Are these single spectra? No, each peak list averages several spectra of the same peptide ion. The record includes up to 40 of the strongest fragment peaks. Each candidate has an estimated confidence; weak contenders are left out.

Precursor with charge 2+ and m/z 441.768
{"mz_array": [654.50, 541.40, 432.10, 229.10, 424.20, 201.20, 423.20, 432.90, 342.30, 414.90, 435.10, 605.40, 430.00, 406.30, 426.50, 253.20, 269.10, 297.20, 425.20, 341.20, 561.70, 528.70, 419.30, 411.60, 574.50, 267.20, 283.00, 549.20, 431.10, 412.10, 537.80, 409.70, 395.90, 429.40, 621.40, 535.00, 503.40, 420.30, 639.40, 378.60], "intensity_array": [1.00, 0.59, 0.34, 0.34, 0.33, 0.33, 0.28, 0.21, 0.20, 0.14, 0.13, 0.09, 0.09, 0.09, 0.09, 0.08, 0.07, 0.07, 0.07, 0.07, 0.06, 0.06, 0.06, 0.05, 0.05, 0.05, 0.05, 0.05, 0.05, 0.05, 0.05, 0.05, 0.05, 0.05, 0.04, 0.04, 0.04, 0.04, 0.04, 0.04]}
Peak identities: 541.40 (y5); 654.50 (y6); 229.10 (b2); 342.30 (b3); 639.40 (b6); 621.40 (b6-H2O); 201.20 (a2)
Candidate: DILPSIPK
ID confidence: probable
Modified residues: none | Calculated mass: 881.5222 Da | Matched intensity: 46% | Protein match: DnaJ protein homolog xdj1 (xdj1, O94657) | Protein positions: 359-366 | Order not shown by the fragments: D1-I2, P4-I6, P7-K8

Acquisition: Material from Schizosaccharomyces pombe was analysed. Tandem mass spectra were obtained by CID. MS2 resolution: low (0.5 m/z tolerance).